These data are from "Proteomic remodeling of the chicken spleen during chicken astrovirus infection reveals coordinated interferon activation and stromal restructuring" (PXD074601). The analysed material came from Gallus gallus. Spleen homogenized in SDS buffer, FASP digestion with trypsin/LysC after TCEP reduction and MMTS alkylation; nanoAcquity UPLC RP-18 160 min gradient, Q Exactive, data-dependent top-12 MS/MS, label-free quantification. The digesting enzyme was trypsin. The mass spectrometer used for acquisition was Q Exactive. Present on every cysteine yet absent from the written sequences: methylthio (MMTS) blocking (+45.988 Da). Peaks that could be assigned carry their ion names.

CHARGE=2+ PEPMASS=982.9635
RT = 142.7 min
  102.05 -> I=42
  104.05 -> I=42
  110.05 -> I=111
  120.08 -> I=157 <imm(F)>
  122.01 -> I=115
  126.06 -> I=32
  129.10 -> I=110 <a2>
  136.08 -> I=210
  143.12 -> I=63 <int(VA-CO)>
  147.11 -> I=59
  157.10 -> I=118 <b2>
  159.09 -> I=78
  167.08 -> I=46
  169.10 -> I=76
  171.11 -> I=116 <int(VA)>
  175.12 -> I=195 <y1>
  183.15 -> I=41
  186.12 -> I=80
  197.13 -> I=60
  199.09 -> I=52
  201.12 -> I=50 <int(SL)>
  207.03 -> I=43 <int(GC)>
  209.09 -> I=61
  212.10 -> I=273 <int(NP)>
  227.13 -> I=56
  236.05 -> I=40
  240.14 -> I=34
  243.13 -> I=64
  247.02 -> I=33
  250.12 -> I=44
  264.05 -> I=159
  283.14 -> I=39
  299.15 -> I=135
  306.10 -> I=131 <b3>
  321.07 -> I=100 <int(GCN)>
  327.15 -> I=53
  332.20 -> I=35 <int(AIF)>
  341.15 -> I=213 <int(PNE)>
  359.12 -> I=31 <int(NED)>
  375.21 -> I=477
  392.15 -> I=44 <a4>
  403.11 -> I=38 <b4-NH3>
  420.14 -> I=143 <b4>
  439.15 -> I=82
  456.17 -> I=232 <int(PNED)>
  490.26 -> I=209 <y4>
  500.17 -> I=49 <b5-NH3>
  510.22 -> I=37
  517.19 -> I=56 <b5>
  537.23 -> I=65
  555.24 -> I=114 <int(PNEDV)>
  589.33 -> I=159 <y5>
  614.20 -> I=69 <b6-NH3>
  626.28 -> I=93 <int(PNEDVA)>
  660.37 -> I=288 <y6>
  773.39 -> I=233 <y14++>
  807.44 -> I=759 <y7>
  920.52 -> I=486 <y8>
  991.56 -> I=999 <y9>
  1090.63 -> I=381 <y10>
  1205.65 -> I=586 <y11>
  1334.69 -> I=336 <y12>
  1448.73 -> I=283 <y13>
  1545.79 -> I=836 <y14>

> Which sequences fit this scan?
- VGCNPNEDVAIFAVDSLR, probability 0.99

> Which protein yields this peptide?
ARF guanine nucleotide exchange factor 1 (ARFGEF1, A0A8V0XC58), residues 1211 to 1228; the same sequence is also encoded elsewhere (other genes: 1).

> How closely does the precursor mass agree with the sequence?
The m/z should be 982.9639 in theory, so the error is -0.4 ppm.